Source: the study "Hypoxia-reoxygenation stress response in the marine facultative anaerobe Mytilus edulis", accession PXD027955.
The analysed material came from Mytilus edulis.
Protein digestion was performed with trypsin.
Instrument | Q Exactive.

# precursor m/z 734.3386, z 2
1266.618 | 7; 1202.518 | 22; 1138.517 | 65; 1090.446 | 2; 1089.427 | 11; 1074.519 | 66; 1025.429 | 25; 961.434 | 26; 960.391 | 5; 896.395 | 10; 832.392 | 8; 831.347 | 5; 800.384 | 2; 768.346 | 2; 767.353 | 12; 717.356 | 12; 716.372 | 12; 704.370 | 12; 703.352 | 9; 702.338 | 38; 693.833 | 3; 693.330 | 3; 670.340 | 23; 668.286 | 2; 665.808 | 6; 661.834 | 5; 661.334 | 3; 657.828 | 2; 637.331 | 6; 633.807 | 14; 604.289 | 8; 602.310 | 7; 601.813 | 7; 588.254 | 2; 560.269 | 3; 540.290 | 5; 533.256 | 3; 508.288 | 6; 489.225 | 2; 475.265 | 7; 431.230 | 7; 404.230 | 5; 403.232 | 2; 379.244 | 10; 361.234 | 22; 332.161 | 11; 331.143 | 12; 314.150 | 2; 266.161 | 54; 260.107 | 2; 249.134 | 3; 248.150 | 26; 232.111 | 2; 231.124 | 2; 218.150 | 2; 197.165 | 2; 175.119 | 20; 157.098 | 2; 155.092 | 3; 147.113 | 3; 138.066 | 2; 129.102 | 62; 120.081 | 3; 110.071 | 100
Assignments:
175.119  y1 +R
668.286  y5
831.347  y6 +Y
960.391  y7 +E
1089.427  y8 +E
1202.518  y9 +L
665.808  y10^2 +K
266.161  b2 +HK
379.244  b3 +L
508.288  b4 +E
637.331  b5 +E
604.289  y5-CH4SO
767.353  y6-CH4SO
896.395  y7-CH4SO
1025.429  y8-CH4SO
1138.517  y9-CH4SO
1266.618  y10-CH4SO
633.807  y10-CH4SO^2
248.150  b2-H2O
249.134  b2-NH3
361.234  b3-H2O
702.338  p-CH4SO^2
110.071  Imm-H
Suggested sequence: HKLEEYAQM[+15.9949]M[+15.9949]R
Reliability: very strong
PTMs: oxidation on M9 and oxidation on M10; Theoretical neutral mass: 1466.6646 Da; Precursor mass error: -1.3 ppm; Matched intensity: 58%; Cleavages seen: 7 of 10; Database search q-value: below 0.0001; Measured neutral mass: 1466.663 Da; Residues the ladder does not order: A7-M10